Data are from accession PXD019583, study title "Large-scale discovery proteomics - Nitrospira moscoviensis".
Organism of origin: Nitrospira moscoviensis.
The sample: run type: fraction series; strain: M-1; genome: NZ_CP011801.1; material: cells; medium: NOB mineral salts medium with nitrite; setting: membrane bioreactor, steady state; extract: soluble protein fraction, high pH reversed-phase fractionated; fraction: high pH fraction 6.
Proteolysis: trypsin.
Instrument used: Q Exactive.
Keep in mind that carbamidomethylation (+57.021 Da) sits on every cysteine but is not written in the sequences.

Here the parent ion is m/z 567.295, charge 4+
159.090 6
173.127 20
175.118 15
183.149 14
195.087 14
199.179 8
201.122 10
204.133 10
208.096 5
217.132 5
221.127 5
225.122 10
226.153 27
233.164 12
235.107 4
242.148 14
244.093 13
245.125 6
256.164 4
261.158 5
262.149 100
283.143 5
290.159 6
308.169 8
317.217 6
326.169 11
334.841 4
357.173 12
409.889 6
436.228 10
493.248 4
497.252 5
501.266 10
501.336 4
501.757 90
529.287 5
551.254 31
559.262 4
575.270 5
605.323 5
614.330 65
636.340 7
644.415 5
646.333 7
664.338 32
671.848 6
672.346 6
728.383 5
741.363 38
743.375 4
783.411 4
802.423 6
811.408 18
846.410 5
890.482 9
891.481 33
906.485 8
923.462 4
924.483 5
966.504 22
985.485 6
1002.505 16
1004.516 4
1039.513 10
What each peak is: 175.118 is y1; 262.149 is y2; 1002.505 is y9; 501.757 is y9^2; 334.841 is y9^3; 614.330 is y11^2; 409.889 is y11^3; 671.848 is y12^2; 728.383 is y13^2; 195.087 is b2; 308.169 is b3; 436.228 is b4; 551.254 is b5; 664.338 is b6; 811.408 is b7; 924.483 is b8; 1039.513 is b9; 245.125 is y2-NH3; 741.363 is y7-NH3; 985.485 is y9-NH3; 493.248 is y9-NH3^2; 605.323 is y11-H2O^2; 290.159 is b3-H2O; 646.333 is b6-H2O; 906.485 is b8-H2O; 636.340 is a6; 783.411 is a7; 226.153 is int(PK); 233.164 is int(LF-CO); 242.148 is int(IQ); 244.093 is int(QD); 261.158 is int(LF); 326.169 is int(IDP); 357.173 is int(IQD); 529.287 is int(PFAGR); 672.346 is y12^2+i
Sequence: HGIQDLFIDPKPFAGRPDSR
Match probability: 0.99
Mods: none
Elemental formula: C102H156N30O29
Calculated monoisotopic mass: 2265.1654 Da
Explained intensity: 73%
Bonds covered: 11 of 19
Organism: Nitrospira moscoviensis
Order taken from the database: H1-G2, P10-K11, P12-D18